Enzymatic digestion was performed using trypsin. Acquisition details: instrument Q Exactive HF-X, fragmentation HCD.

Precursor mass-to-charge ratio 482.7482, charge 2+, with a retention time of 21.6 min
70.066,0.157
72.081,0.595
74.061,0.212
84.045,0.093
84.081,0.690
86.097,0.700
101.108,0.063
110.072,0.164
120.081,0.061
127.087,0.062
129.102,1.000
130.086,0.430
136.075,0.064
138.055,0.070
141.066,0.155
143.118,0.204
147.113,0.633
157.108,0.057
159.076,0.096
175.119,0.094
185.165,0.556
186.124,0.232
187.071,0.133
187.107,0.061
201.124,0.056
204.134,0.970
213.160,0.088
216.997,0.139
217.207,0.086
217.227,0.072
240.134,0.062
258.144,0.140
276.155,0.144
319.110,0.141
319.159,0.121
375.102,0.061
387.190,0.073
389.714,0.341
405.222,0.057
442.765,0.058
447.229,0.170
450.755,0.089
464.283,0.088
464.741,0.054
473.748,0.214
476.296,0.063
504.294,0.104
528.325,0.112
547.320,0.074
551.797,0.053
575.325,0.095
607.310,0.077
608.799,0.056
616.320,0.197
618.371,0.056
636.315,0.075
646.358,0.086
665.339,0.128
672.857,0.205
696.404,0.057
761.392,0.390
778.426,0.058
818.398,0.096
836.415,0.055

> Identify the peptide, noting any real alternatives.
ADLSRMSGK
Conf.: 99%

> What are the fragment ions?
  147.11 y1
  204.13 y2
  665.34 y6
  778.43 y7
  389.71 y7^2
  447.23 y8^2
  187.07 b2
  387.19 b4
  129.10 y1-H2O
  130.09 y1-NH3
  186.12 y2-H2O
  187.11 y2-NH3
  761.39 y7-NH3
  159.08 a2
  84.08 immonium K-NH3
  86.10 immonium L/I
  101.11 immonium K

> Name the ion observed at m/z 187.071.
The ion b2 gives the peak at m/z 187.071; it corresponds to the first 2 residues (AD), charge 1+.